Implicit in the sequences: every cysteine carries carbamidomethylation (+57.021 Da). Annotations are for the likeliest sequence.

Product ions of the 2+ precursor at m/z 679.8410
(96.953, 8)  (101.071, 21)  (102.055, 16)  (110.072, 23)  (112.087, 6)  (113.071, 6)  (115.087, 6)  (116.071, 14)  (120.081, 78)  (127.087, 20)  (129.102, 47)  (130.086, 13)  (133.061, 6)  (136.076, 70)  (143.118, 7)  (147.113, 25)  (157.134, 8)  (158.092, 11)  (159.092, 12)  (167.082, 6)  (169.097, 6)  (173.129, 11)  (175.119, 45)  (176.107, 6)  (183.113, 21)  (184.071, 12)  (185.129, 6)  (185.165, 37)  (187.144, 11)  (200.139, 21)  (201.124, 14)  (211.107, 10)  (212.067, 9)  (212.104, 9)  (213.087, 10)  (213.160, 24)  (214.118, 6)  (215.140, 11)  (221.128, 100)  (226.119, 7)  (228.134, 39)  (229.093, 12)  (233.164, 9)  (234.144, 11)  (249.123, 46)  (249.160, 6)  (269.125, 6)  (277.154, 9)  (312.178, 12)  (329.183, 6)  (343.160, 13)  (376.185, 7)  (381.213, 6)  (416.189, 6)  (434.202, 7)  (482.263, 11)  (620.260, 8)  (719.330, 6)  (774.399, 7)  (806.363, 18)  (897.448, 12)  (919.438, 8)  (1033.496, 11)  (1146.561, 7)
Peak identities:
147.113 y1 +K
234.144 y2 +S
381.213 y3 +F
482.263 y4 +T
897.448 y8
249.123 b2 +TF
129.102 y1-18
130.086 y1-17
221.128 a2
269.125 internal PNG
120.081 imm. F
Match: TFVNPNGFTFSK, 99%
Modified residues: none
Formula: C64H91N15O18
Intensity explained: 33%
Cleavages seen: 6 of 11
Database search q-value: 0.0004
Neutral mass: 1357.667 Da
Order not fixed by the main ion series: T1-F2, V3-N4, P5-F8

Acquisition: Peptides were generated by digestion with trypsin. For these spectra the fragmentation method was HCD.